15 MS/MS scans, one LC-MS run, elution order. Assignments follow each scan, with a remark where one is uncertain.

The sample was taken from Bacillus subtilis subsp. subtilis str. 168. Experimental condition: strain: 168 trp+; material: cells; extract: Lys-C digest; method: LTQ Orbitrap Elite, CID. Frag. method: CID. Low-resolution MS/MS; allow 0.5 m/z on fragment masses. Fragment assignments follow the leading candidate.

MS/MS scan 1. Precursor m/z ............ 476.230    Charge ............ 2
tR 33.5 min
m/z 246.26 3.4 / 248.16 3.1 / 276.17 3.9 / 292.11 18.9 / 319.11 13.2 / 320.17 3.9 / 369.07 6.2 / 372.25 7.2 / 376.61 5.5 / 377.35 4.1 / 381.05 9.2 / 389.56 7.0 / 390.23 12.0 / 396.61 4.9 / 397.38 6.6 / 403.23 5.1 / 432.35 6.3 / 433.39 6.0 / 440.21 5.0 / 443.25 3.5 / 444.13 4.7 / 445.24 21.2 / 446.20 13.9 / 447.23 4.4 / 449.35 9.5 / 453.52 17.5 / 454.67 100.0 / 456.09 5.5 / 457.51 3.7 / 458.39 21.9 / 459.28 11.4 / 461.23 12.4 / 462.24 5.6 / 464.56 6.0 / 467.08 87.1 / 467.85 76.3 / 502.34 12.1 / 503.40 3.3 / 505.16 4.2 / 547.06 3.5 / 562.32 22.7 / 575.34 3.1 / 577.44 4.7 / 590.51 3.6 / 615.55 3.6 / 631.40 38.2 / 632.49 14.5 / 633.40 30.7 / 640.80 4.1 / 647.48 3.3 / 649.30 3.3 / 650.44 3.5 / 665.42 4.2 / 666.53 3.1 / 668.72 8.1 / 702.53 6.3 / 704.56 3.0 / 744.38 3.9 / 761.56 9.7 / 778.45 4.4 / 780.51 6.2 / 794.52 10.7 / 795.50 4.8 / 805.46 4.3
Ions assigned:
ion	m/z
y2	248.16
y3	377.35
y5	562.32
y6	633.40
y7	761.56
b2	319.11
b3	390.23
b5	575.34
b7	805.46
y7-17	744.38
b3-18	372.25
parent-18^2	467.08
Sequence: [Carbamyl]-FQAGQETK (fairly confident, 90%)
Chemical formula: C40H62N12O15 | Bond coverage: 6 of 7 | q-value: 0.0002 | Protein's organism: Bacillus subtilis | Neutral mass: 950.445 Da

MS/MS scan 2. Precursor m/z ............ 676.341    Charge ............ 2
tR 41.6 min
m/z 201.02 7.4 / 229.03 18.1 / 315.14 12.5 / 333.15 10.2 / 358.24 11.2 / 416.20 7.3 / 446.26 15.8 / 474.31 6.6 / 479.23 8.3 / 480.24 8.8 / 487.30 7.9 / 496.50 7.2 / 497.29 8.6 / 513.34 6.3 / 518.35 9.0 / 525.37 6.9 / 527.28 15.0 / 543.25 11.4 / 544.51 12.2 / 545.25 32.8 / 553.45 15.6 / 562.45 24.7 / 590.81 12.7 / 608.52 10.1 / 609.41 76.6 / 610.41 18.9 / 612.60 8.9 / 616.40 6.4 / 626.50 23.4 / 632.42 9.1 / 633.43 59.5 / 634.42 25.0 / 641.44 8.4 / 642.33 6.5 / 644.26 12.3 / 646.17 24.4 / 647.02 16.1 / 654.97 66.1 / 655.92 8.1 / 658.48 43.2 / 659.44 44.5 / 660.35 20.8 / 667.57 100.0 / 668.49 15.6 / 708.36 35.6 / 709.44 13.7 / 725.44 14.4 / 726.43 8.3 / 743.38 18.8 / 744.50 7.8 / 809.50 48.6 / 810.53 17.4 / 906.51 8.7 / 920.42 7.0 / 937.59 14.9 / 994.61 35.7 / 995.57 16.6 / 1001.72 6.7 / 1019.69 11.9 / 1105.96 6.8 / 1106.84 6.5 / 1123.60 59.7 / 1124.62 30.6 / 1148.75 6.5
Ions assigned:
ion	m/z
y2	333.15
y3	446.26
y4	609.41
y5	708.36
y6	809.50
y7	937.59
y8	994.61
y9	1123.60
y9^2	562.45
b2	229.03
b3	358.24
b5	543.25
b6	644.26
b7	743.38
b8	906.51
y2-18	315.14
y7-17	920.42
b5-18	525.37
b7-18	725.44
a2	201.02
a6	616.40
parent-18^2	667.57
y4 13C	610.41
y5 13C	709.44
b7-18 13C	726.43
b7 13C	744.50
y6 13C	810.53
y8 13C	995.57
y9 13C	1124.62
Sequence: VEEGQTVYIE[Carbamidomethyl]K (tentative, 55%); or VEEGQTVYIEK[Carbamidomethyl] (doubtful, 20%)
The peaks do not settle the modification site.
Neutral mass: 1350.667 Da

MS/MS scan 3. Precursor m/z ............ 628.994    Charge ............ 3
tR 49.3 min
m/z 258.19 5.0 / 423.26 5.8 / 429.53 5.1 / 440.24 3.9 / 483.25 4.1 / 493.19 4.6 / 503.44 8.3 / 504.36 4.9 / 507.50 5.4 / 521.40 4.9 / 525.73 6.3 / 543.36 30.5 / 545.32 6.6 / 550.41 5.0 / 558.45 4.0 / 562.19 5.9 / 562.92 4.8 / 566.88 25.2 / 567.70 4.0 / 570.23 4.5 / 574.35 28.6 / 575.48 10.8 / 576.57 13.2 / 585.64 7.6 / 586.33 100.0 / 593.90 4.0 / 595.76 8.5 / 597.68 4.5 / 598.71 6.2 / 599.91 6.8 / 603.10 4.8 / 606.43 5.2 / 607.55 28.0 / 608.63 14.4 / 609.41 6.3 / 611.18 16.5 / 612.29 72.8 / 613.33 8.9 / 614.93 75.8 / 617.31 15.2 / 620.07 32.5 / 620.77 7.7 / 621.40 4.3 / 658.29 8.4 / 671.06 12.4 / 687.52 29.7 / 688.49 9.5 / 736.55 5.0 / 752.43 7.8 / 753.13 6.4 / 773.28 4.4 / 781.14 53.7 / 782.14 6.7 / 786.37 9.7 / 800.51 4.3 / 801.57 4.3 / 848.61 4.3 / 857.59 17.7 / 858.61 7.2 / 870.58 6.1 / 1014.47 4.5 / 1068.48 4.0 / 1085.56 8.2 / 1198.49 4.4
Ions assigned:
ion	m/z
y4	503.44
y5	574.35
y6	687.52
y7	800.51
y8	857.59
y8^2	429.53
y10^2	550.41
y12^2	671.06
y13^2	752.43
y14^2	781.14
y15^3	566.88
y16^3	595.76
b5	545.32
b6	658.29
b7	786.37
b10	1085.56
b10^2	543.36
b11^2	599.91
y2-18	258.19
b10-17	1068.48
y5 13C	575.48
y6 13C	688.49
y8 13C	858.61
Sequence: [Carbamyl]-GSHGYIQNQGLLAAREK (leaning, 75%)
Neutral mass: 1883.960 Da

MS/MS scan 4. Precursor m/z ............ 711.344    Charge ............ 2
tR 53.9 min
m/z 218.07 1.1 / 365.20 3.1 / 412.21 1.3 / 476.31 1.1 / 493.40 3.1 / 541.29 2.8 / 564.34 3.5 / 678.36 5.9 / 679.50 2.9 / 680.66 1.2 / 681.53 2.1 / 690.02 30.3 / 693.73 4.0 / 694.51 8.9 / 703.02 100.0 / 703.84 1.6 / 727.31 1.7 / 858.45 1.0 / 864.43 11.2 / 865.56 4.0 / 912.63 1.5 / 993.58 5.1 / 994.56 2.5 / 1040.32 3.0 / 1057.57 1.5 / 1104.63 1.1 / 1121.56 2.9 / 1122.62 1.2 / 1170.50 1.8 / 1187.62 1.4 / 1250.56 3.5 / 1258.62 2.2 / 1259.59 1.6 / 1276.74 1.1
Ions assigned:
ion	m/z
y3	365.20
y4	493.40
y5	564.34
y6	678.36
y7	864.43
y8	993.58
y9	1121.56
y10	1250.56
b6	858.45
b8	1057.57
b3-17	412.21
b4-17	541.29
b5-17	727.31
b8-17	1040.32
b10-17	1258.62
y6 13C	679.50
y7 13C	865.56
y8 13C	994.56
y9 13C	1122.62
b10-17 13C	1259.59
Sequence: [Carbamyl]-KEQEWNAQFAK (fairly confident, 85%)
Chemical formula: C63H92N18O20 | Bond coverage: 8 of 10 | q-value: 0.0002 | Protein's organism: Bacillus subtilis | Neutral mass: 1420.673 Da

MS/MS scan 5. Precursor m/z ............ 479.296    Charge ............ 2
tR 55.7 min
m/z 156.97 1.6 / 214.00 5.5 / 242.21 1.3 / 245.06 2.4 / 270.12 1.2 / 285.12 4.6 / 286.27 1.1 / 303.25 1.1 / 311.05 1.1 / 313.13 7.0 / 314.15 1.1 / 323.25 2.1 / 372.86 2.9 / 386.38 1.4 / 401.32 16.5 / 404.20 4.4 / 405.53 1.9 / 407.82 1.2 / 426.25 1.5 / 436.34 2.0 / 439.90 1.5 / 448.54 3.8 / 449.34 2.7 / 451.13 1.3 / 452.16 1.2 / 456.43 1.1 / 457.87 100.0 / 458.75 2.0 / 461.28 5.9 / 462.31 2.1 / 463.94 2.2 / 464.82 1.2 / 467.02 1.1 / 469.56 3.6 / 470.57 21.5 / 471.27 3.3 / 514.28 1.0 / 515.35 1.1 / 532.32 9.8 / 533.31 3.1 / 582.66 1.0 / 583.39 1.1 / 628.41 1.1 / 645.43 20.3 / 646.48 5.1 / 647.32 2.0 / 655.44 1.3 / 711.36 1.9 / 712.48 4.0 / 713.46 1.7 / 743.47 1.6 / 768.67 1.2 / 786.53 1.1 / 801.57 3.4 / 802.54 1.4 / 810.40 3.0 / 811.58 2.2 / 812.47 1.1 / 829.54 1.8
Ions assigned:
ion	m/z
y3	404.20
y4	532.32
y5	645.43
y5^2	323.25
y6^2	372.86
y7	801.57
y7^2	401.32
b2	214.00
b3	313.13
parent-18^2	470.57
y4 13C	533.31
y5 13C	646.48
y7 13C	802.54
Sequence: [Carbamyl]-LGVLQTRK (fairly confident, 90%)
Chemical formula: C41H76N14O12 | Bond coverage: 5 of 7 | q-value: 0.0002 | Protein's organism: Bacillus subtilis | Neutral mass: 956.577 Da

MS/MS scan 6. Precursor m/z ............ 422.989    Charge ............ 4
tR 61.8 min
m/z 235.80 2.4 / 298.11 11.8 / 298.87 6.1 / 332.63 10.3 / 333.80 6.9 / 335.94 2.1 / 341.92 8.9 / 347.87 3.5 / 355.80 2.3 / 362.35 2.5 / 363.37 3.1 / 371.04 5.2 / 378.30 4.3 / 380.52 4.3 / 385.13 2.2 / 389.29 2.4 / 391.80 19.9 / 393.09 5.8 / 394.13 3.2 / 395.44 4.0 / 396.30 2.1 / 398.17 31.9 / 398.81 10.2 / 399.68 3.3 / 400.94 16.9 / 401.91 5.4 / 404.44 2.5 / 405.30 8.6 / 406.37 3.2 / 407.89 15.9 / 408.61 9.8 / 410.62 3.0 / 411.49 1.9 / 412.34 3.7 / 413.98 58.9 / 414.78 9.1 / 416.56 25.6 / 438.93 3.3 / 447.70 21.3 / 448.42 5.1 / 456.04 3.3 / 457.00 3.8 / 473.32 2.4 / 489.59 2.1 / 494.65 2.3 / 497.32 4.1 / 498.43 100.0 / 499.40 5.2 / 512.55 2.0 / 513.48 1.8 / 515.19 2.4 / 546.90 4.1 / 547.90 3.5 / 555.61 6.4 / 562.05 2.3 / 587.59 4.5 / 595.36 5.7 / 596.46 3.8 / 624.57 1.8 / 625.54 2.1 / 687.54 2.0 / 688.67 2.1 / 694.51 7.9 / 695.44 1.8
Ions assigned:
ion	m/z
y5	625.54
y6^2	341.92
b5	595.36
b6	694.51
b8^2 or y8^2	447.70
b4 or y9^2	498.43
b6 13C	695.44
Sequence: [Carbamyl]-FHGLPVTVIGHQRGK (fairly confident, 85%)
Chemical formula: C76H121N25O19 | Bond coverage: 4 of 14 | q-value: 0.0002 | Protein's organism: Bacillus subtilis | Neutral mass: 1687.927 Da

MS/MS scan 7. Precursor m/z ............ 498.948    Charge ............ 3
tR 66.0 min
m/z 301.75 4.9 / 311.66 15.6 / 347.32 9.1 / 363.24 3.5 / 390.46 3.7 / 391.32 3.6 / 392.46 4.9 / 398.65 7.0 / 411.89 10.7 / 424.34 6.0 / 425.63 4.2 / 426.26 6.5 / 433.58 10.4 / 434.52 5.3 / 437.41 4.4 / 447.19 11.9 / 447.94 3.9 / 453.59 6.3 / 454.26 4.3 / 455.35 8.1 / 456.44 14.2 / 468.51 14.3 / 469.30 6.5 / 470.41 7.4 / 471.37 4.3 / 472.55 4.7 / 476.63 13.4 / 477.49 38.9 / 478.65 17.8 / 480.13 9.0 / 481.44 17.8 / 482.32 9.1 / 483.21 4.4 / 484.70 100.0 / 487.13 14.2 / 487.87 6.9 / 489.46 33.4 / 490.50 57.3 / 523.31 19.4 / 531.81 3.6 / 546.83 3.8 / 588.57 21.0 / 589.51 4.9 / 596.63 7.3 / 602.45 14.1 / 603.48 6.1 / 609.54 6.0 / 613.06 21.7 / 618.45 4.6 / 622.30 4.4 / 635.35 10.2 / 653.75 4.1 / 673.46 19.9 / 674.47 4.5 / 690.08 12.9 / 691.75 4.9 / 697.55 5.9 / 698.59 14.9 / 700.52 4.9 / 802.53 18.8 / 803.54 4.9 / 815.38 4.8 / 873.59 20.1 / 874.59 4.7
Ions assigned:
ion	m/z
y4	489.46
y5	602.45
y6	673.46
y7	802.53
y8	873.59
y8^2	437.41
y9^2	487.13
y11^2	613.06
b4	523.31
b5	622.30
b5^2	311.66
b6^2	347.32
b7^2	411.89
b8^2	447.19
b11^2	618.45
y5 13C	603.48
y6 13C	674.47
y7 13C	803.54
y8 13C	874.59
Sequence: [Carbamyl]-VKDHVAEALQTLK (tentative, 60%); or VK[Carbamyl]DHVAEALQTLK (doubtful, 25%)
The peaks do not settle the modification site.
Protein's organism: Bacillus subtilis | Neutral mass: 1493.822 Da

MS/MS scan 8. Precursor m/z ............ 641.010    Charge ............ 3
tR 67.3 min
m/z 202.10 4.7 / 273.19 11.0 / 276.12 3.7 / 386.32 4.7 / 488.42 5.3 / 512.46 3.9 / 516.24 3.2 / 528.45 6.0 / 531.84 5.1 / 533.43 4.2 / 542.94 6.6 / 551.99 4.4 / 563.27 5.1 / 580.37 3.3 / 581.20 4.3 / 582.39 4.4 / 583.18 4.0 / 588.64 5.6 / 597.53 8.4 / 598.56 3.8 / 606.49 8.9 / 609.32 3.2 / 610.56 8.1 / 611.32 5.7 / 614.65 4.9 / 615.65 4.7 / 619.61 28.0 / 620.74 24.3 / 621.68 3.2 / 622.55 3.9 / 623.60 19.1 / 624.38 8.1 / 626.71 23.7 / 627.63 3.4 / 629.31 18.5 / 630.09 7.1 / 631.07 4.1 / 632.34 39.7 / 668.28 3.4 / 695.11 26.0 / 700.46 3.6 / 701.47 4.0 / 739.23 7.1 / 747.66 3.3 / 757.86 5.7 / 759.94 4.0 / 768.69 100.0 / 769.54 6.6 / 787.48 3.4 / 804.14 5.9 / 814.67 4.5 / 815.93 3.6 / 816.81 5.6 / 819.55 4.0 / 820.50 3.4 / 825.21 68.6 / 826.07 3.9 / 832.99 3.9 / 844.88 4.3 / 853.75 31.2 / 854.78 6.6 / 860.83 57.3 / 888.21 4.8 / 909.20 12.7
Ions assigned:
ion	m/z
y2	276.12
y7	819.55
y8^2	488.42
y9^2	531.84
y12^2	695.11
y13^2	768.69
y14^2	825.21
y15^2	860.83
b2	202.10
b3	273.19
b4	386.32
b6	632.34
Sequence: NSAIFVNISRGK[Carbamyl]TVDEK (fairly confident, 85%)
Chemical formula: C82H137N25O28 | Bond coverage: 9 of 16 | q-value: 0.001 | Protein's organism: Bacillus subtilis | Neutral mass: 1920.008 Da

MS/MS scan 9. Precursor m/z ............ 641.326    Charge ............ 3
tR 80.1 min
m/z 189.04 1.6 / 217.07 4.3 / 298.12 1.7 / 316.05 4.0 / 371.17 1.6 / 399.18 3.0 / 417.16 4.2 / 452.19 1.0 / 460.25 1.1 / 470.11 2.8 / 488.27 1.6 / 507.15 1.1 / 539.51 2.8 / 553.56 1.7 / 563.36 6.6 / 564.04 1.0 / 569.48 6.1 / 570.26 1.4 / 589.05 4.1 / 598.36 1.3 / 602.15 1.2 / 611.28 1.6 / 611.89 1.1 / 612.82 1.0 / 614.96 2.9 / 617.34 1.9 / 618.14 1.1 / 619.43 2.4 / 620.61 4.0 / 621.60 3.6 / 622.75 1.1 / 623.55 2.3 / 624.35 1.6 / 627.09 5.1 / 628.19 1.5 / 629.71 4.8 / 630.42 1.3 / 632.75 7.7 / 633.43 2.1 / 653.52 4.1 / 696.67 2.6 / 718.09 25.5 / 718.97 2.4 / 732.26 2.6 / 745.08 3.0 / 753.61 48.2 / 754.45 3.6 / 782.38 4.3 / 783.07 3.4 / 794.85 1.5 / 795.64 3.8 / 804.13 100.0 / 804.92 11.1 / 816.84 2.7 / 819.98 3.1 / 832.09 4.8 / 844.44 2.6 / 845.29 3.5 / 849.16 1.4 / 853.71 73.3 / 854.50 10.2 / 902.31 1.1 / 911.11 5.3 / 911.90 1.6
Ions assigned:
ion	m/z
y12^2	718.09
y13^2	753.61
y14^2	804.13
y15^2	853.71
y16^2	911.11
b2	217.07
b3	316.05
b4	417.16
b8	845.29
b4-18	399.18
b5-18	470.11
Sequence: TDVTAEEVNEAFK[Carbamyl]RAAK (leaning, 75%)
Neutral mass: 1920.956 Da

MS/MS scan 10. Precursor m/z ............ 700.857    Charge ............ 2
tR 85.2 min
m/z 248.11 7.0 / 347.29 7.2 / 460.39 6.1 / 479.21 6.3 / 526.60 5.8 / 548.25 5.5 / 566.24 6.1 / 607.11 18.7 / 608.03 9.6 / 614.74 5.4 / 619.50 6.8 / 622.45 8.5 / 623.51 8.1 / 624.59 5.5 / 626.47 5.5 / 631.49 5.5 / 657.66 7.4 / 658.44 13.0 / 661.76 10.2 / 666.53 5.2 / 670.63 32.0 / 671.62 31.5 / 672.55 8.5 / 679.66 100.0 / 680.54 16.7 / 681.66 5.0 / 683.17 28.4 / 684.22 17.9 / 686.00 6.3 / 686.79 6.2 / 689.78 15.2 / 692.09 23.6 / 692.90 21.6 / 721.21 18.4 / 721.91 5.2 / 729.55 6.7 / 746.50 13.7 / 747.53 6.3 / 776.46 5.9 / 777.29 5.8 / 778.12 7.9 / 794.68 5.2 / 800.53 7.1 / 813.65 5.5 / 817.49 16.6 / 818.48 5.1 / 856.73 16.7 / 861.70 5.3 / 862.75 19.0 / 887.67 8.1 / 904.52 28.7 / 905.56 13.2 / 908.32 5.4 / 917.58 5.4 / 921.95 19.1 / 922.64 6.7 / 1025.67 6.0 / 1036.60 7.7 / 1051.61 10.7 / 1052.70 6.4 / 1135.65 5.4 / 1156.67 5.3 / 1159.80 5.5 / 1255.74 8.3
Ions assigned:
ion	m/z
y2	248.11
y3	347.29
y4	460.39
y5	631.49
y6	746.50
y7	817.49
y8	904.52
y9	1051.61
y6-17	729.55
y7-17	800.53
b4-18	479.21
b5-18	566.24
b9-18	1036.60
b10-18	1135.65
parent-18^2	692.09
y6 13C	747.53
y7 13C	818.48
y8 13C	905.56
y9 13C	1052.70
Sequence: EGYFSADK[Carbamyl]LVTK (fairly confident, 90%)
Chemical formula: C63H97N15O21 | Bond coverage: 8 of 11 | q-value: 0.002 | Protein's organism: Bacillus subtilis | Neutral mass: 1399.699 Da

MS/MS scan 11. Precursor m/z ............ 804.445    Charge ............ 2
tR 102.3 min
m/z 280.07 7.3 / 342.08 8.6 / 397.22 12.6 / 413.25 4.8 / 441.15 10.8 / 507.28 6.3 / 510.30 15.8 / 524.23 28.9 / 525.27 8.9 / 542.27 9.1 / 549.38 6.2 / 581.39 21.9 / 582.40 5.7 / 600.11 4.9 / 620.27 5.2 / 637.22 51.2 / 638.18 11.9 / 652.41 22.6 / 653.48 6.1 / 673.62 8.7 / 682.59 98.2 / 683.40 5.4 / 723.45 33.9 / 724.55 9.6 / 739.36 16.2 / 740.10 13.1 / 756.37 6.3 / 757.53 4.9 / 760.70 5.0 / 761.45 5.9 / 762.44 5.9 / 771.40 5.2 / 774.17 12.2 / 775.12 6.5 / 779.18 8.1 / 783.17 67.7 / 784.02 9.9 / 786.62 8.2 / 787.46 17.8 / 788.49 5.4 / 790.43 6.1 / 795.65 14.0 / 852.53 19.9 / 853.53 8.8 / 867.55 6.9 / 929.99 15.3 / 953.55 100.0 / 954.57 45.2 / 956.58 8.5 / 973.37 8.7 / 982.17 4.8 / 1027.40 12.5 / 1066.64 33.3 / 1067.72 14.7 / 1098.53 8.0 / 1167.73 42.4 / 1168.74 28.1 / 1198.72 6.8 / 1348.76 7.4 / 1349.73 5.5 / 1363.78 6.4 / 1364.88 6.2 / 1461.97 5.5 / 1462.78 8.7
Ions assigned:
ion	m/z
y3	397.22
y4	510.30
y5	581.39
y6	652.41
y7	723.45
y8	852.53
y9	953.55
y10	1066.64
y11	1167.73
y13	1363.78
y13^2	682.59
b3	342.08
b4	441.15
b5	542.27
b7	756.37
b9	956.58
b10	1027.40
b11	1098.53
b13	1348.76
b14	1461.97
y13-18^2	673.62
b5-18	524.23
b6-18	637.22
b8-18	867.55
a4	413.25
b7-17 or y14^2	739.36
parent-18^2	795.65
y5 13C	582.40
b6-18 13C	638.18
y6 13C	653.48
y7 13C	724.55
y8 13C	853.53
y9 13C	954.57
y10 13C	1067.72
y11 13C	1168.74
b13 13C	1349.73
y13 13C	1364.88
Sequence: [Carbamyl]-SNPVTITEAAALHIK (fairly confident, 85%)
Chemical formula: C70H118N20O23 | Bond coverage: 13 of 14 | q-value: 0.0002 | Protein's organism: Bacillus subtilis | Neutral mass: 1606.875 Da

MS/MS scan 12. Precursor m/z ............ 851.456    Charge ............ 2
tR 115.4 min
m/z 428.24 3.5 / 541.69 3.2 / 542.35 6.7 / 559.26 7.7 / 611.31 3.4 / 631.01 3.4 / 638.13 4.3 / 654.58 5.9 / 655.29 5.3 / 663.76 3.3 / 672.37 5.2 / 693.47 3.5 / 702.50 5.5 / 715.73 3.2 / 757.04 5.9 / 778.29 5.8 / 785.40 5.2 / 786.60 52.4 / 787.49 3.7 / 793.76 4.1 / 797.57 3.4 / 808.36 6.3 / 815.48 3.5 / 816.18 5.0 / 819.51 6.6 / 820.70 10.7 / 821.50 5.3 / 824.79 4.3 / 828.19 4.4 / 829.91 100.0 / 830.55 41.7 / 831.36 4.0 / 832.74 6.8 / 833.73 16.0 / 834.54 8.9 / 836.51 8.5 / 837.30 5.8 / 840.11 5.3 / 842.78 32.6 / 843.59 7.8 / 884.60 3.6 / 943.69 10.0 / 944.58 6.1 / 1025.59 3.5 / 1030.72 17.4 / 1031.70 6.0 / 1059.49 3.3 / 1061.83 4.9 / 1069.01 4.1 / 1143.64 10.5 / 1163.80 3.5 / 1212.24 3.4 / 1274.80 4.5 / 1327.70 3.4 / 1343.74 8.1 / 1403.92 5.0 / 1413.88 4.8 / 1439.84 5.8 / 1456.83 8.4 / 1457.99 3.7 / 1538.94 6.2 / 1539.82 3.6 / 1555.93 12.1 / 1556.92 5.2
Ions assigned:
ion	m/z
y8	943.69
y9	1030.72
y11	1274.80
y11^2	638.13
y12	1403.92
y12^2	702.50
y14^2	786.60
b4	428.24
b5	559.26
b6	672.37
b10	1143.64
b12	1343.74
b13	1456.83
b14	1555.93
b13-17	1439.84
b14-17	1538.94
parent-18^2	842.78
y8 13C	944.58
y9 13C	1031.70
b13 13C	1457.99
b14-17 13C	1539.82
b14 13C	1556.92
Sequence: [Carbamyl]-SPAEMLSPRMSILVK (fairly confident, 85%)
Chemical formula: C73H128N20O22S2 | Bond coverage: 10 of 14 | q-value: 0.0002 | Protein's organism: Bacillus subtilis | Neutral mass: 1700.897 Da

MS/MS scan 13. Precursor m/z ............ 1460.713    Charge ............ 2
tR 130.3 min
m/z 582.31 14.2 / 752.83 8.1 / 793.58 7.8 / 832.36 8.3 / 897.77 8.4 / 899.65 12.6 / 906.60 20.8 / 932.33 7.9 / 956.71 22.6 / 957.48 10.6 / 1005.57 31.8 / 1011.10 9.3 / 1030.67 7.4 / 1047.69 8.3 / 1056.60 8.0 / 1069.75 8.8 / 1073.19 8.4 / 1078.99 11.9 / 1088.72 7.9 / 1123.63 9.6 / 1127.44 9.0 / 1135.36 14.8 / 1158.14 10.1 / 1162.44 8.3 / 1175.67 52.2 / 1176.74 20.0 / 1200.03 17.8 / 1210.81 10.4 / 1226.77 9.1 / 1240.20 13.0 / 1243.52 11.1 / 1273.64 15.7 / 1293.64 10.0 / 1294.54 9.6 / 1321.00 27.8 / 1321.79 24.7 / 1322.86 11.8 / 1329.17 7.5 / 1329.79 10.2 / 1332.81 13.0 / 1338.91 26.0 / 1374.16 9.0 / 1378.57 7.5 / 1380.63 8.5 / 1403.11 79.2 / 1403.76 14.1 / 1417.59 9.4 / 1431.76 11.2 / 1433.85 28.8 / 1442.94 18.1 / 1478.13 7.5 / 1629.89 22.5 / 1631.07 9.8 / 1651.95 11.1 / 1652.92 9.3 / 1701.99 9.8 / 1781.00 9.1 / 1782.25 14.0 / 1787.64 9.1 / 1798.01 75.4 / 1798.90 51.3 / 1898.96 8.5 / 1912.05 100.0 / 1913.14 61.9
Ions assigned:
ion	m/z
y7	906.60
y8	1005.57
y10	1175.67
y11	1338.91
y13	1629.89
y15	1798.01
y15^2	899.65
y16	1912.05
y16^2	956.71
y19^2	1135.36
y22^2	1293.64
y23^2	1329.17
y24^2	1403.11
y15-17	1781.00
y18-18^2	1069.75
b12-17	1273.64
y10 13C	1176.74
y13 13C	1631.07
y15 13C	1798.90
y16 13C	1913.14
Sequence: DFATSELEDNPAYQYAVVRNVLYNK as its M+1 isotope (leaning, 65%); or DFATSELEDN[Deamidated]PAYQYAVVRNVLYNK (doubtful, 35%)
Either deamidation, or the instrument picked a heavier isotope.
Protein's organism: Bacillus subtilis | Neutral mass: 2919.411 Da (M+1 peak)

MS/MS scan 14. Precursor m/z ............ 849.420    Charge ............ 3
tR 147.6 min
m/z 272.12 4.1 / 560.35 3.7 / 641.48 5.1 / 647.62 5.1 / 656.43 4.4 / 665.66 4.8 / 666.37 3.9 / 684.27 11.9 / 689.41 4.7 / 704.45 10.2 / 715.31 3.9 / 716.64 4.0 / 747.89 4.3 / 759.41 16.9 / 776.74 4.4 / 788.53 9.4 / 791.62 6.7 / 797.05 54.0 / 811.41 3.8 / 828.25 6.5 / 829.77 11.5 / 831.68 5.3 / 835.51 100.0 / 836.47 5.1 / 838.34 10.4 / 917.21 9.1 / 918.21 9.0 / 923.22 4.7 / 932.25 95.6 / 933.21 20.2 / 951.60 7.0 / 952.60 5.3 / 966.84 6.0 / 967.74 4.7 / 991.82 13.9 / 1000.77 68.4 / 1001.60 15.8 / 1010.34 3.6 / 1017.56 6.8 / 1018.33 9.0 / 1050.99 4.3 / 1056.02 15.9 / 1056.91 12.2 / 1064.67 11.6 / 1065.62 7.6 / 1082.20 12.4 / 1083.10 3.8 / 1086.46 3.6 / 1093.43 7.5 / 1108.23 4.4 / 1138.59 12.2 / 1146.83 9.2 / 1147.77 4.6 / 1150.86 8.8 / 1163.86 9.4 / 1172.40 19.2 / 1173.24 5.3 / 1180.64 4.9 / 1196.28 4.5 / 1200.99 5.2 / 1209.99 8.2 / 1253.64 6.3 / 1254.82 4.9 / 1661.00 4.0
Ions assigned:
ion	m/z
y5	560.35
y6	689.41
y7	788.53
y8	951.60
y10	1180.64
y11^2	647.62
y16^2	932.25
y17^2	1000.77
y18^2	1064.67
y19^3	759.41
y20^3	797.05
b2	272.12
b5	684.27
b10	1253.64
b19^2	1172.40
b5-18	666.37
y17-18^2 or y17-17^2	991.82
y18-17^2 or y18-18^2	1056.02
y8 13C	952.60
b10 13C	1254.82
Sequence: [Carbamyl]-DLFQHPTIEELTQYVERAEGK (leaning, 80%)
Neutral mass: 2545.238 Da

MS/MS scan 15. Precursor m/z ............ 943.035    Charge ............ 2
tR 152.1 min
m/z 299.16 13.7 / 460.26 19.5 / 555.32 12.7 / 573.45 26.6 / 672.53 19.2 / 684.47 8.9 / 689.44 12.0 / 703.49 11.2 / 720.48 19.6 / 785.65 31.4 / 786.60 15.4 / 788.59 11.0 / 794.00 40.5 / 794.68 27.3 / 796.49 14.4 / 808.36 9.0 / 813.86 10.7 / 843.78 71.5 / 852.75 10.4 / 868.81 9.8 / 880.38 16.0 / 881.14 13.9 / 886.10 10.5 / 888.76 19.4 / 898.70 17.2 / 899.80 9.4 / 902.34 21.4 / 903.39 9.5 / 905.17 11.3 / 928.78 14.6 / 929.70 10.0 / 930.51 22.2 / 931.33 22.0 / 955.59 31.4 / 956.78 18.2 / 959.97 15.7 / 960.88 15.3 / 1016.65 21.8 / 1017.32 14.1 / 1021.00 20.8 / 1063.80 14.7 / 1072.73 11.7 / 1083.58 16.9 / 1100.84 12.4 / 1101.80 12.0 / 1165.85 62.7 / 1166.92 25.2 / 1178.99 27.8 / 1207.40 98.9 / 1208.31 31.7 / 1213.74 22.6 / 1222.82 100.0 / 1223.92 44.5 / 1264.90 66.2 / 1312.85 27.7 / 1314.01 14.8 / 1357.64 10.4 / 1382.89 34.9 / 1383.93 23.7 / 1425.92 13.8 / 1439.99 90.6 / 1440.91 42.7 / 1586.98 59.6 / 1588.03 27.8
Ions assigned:
ion	m/z
y4	460.26
y5	573.45
y6	672.53
y7	785.65
y8	898.70
y9	955.59
y11	1165.85
y12	1222.82
y13	1382.89
y14	1439.99
y15	1586.98
y15^2	794.00
y16^2	843.78
b3	299.16
b9	930.51
b12	1213.74
b13	1312.85
b14	1425.92
b7 or y14^2	720.48
y7 13C	786.60
y8 13C	899.80
y9 13C	956.78
y11 13C	1166.92
y12 13C	1223.92
b13 13C	1314.01
y13 13C	1383.93
y14 13C	1440.91
y15 13C	1588.03
Sequence: [Carbamidomethyl]-AAVFGC[Carbamidomethyl]GPIGLLVIEALK (tentative, 60%)
Neutral mass: 1884.055 Da